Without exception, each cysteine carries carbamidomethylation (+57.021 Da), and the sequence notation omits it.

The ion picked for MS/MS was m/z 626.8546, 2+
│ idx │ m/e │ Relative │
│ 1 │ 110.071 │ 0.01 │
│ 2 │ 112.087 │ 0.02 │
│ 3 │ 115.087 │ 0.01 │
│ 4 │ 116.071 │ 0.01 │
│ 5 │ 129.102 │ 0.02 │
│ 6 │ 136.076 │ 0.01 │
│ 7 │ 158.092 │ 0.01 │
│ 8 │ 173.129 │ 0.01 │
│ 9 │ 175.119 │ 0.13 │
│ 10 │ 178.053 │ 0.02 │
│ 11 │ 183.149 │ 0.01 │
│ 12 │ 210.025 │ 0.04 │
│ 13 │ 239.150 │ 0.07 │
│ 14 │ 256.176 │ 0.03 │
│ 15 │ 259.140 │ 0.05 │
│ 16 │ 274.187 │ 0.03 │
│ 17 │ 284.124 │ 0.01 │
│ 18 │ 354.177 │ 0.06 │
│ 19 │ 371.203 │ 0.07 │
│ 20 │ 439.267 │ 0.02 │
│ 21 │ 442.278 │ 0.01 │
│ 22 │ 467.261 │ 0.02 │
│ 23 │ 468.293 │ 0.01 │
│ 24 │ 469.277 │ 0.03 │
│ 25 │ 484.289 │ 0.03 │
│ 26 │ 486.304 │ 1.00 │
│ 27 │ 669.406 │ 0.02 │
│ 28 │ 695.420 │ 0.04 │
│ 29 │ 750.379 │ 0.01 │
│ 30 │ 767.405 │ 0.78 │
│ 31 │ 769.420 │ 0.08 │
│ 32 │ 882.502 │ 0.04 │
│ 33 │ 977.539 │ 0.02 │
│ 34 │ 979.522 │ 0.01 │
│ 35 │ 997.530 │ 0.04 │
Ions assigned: y(1)+ +R at 175.12; y(4)+ +PIT at 486.30; y(7)+ +PAD at 769.42; y(8)+ +L at 882.50; y(9)+ +D at 997.53; b(2)+ +VR at 256.18; b(3)+ +D at 371.20; b(4)+ +L at 484.29; b(7)+ +PAD at 767.41; b(9)+ +PI at 977.54; y(1)-NH3+ at 158.09; y(2)-NH3+ at 259.14; y(4)-H2O+ at 468.29; y(4)-NH3+ at 469.28; y(9)-H2O+ at 979.52; b(2)-NH3+ at 239.15; b(3)-NH3+ at 354.18; b(4)-NH3+ at 467.26; b(7)-NH3+ at 750.38; PAD internal at 284.12; immonium R-NH3 at 112.09
Plausible peptides:
1. VRDLPADPITR, high, 99%
Calculated monoisotopic mass: 1251.6935 Da; Precursor mass error: +0.9 ppm; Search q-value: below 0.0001; Organism: Leishmania tarentolae; Neutral mass: 1251.695 Da

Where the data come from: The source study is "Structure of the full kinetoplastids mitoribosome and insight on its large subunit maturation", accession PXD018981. Species listed for the study: Leishmania tarentolae and Trypanosoma cruzi cruzi. Digestion: trypsin. Setup: Q Exactive, HCD.